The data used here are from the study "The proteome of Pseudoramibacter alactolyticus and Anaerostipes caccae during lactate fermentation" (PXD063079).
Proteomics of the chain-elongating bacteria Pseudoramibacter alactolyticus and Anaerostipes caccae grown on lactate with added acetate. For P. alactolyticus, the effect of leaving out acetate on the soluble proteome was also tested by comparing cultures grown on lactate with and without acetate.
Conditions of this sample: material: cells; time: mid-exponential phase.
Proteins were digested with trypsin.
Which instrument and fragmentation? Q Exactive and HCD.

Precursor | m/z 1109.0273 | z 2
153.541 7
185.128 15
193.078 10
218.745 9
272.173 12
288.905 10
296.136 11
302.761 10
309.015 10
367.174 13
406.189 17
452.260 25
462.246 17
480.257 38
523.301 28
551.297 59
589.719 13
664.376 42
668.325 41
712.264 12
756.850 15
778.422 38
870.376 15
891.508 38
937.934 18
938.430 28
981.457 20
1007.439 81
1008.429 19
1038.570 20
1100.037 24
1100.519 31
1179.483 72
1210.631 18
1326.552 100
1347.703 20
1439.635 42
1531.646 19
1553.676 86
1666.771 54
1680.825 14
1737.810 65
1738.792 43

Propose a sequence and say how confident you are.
{"AIASHALNIFGDHSDVYAC[+57.0215]R": "very strong"}

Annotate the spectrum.
y3+ +AC[+57.0215]R = 406.189, y5+ +VY = 668.325, y7+ +SD = 870.376, y8+ +H = 1007.439, y10+ +GD = 1179.483, y11+ +F = 1326.552, y12+ +I = 1439.635, y13+ +N = 1553.676, y14+ +L = 1666.771, y15+ +A = 1737.810, y16++ +H = 937.934, y17++ +S = 981.457, b2+ +AI = 185.128, b5+ +ASH = 480.257, b6+ +A = 551.297, b7+ +L = 664.376, b8+ +N = 778.422, b9+ +I = 891.508, b10+ +F = 1038.570, b12+ +GD = 1210.631, b13+ +H = 1347.703, b5-H2O+ = 462.246, a5+ = 452.260, a6+ = 523.301, precursor-H2O++ = 1100.037, precursor-NH3++ = 1100.519, internal ASH = 296.136, internal ASHA = 367.174, y16++ iso1 = 938.430

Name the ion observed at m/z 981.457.
m/z 981.457 represents y17++, namely the last 17 residues (SHALNIFGDHSDVYACR), charge 2+.

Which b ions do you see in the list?
b2, b5, b6, b7, b8, b9, b10, b12 and b13.